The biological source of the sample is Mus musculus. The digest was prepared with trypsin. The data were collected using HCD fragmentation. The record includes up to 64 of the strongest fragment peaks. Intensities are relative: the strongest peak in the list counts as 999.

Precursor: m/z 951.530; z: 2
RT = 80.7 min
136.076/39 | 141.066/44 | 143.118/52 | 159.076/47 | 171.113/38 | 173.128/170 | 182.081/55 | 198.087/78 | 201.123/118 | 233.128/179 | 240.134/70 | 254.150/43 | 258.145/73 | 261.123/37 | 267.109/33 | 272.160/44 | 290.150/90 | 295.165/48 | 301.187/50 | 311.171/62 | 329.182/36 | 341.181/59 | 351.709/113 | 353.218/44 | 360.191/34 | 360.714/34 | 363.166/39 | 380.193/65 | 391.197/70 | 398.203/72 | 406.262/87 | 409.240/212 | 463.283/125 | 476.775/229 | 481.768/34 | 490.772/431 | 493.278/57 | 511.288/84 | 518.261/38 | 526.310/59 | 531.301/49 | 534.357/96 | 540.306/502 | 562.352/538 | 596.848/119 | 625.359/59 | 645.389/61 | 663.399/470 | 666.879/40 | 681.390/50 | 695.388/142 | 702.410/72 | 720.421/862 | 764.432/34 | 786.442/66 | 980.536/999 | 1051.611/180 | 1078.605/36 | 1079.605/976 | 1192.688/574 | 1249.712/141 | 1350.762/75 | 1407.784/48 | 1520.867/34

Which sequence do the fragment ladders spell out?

The neutral mass of the precursor (m/z 951.530, 2+) is 1901.045 Da.

Series: b; read from: N-terminus; start: a proton (1.007):
b1 406.262: +405.255 = T with the terminal +304.21
b2 463.283: +57.021 = G
b3 562.352: +99.069 = V
b4 663.399: +101.047 = T
b5 720.421: +57.022 = G
b7 980.536: +260.115 = tentatively L/I + M(+15.99), or P + Y, order unknown
b8 1079.605: +99.069 = V
b9 1192.688: +113.083 = L/I
b10 1249.712: +57.024 = G
b11 1350.762: +101.050 = T
b12 1407.784: +57.022 = G
b13 1520.867: +113.083 = L/I
Step from the final b ion to the whole peptide (MH+ - H2O): 363.18 = a gap of unknown composition

That gives (tmtpro)-TGVTG[260.115]VLGTGL[363.18]; these steps do not settle the rest. Mass does not tell L from I, so L stands for either.

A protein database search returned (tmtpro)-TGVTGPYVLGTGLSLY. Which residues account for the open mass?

260.115: PY, 260.116 by calculation
363.18: SLY, 363.179 by calculation
Peptide mass: 1901.047 Da (calculated).

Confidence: high
Matched peaks: 182.081 -> y1; 295.165 -> y2; 406.262 -> b1; 463.283 -> b2; 562.352 -> b3; 663.399 -> b4; 720.421 -> b5; 980.536 -> b7; 1079.605 -> b8; 1192.688 -> b9; 1249.712 -> b10; 1350.762 -> b11; 1407.784 -> b12; 1520.867 -> b13; 645.389 -> b4-18; 702.410 -> b5-18; 534.357 -> a3; 1051.611 -> a8; 141.066 -> internal TG-18; 143.118 -> internal LG-28; 159.076 -> internal TG; 171.113 -> internal LG; 173.128 -> internal VT-28; 201.123 -> internal VT; 233.128 -> internal PY-28; 240.134 -> internal GVT-18; 254.150 -> internal LGT-18; 258.145 -> internal GVT; 261.123 -> internal PY; 272.160 -> internal LGT; 329.182 -> internal LGTG; 360.191 -> internal PYV; 136.076 -> imm. Y